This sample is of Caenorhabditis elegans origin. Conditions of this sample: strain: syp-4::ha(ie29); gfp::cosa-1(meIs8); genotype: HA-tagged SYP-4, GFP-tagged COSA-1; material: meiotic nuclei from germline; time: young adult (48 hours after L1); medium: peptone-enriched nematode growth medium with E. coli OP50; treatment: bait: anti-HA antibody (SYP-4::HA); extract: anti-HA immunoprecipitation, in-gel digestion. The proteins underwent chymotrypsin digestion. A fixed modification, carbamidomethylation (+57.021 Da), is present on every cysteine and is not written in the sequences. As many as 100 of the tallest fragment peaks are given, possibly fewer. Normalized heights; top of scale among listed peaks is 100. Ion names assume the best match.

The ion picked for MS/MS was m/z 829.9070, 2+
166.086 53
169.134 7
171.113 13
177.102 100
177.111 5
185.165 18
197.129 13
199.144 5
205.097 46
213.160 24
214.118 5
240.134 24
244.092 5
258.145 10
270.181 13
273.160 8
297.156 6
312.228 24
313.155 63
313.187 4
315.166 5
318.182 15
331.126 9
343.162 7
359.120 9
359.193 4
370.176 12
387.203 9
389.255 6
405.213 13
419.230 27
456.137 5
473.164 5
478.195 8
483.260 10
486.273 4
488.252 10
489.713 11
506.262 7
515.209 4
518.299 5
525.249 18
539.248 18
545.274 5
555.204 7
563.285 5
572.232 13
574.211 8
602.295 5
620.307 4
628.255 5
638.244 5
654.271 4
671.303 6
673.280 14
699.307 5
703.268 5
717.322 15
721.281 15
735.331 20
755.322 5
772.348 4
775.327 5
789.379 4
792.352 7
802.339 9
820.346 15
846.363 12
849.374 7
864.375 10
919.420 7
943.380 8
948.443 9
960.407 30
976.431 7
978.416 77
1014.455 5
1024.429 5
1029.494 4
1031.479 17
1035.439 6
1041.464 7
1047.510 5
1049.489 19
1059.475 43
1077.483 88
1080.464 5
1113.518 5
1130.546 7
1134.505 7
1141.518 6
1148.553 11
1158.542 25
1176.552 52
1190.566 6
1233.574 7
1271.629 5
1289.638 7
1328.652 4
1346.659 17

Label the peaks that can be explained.
166.086: y1, 313.155: y2, 370.176: y3, 483.260: y4, 258.145: b2, 405.213: b3, 506.262: b4, 563.285: b5, 620.307: b6, 735.331: b7, 864.375: b8, 978.416: b9, 489.713: b9(2+), 1077.483: b10, 539.248: b10(2+), 1176.552: b11, 1289.638: b12, 1346.659: b13, 240.134: b2-H2O, 387.203: b3-H2O, 488.252: b4-H2O, 545.274: b5-H2O, 602.295: b6-H2O, 717.322: b7-H2O, 846.363: b8-H2O, 960.407: b9-H2O, 1059.475: b10-H2O, 1158.542: b11-H2O, 1271.629: b12-H2O, 1328.652: b13-H2O, 1049.489: a10, 1148.553: a11, 171.113: internal IG, 177.102: internal GF-CO, 185.165: internal VI-CO, 199.144: internal VV, 205.097: internal GF, 213.160: internal VI, 214.118: internal NV, 244.092: internal EN, 270.181: internal VIG, 312.228: internal VVI, 313.187: internal NVV, 318.182: internal IGF, 331.126: internal TGGD, 343.162: internal ENV, 359.120: internal DEN

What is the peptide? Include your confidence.
EKFTGGDENVVIGFF
ID confidence: 0.99
Could also be: none close

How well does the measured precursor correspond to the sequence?
Since the calculated m/z is 829.9067, the error works out to +0.4 ppm.